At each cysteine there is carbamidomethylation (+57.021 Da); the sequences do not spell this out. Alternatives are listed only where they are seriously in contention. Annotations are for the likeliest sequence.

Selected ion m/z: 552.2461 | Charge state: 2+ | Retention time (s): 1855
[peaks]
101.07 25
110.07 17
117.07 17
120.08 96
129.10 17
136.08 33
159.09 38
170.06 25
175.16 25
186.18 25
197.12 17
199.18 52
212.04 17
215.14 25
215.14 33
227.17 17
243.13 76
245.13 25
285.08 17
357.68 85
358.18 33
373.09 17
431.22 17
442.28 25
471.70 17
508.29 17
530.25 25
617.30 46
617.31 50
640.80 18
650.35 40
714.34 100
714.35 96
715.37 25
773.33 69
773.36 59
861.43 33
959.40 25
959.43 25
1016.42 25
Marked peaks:
530.25	y4
773.36	y6
959.43	y7
1016.42	y8
129.10	y1-H2O
471.70	y7-NH3++
117.07	a2
101.07	imm Q
136.08	imm Y
159.09	imm W
Best hit: SGWDQYGYK
Reliability: 0.99
Not ruled out: nothing close
Mods: none
Precursor error: +5.1 ppm
Intensity explained: 19%
Cleavages seen: 4 of 8
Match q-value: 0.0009

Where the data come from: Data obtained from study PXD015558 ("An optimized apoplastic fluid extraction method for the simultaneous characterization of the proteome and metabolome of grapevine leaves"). Sample species: Vitis vinifera. Conditions of this sample: material: leaf apoplastic fluid; extract: apoplastic proteins, methanol/ammonium acetate precipitated, in-gel trypsin digest. Enzyme: trypsin. The mass spectrometer was TripleTOF 6600.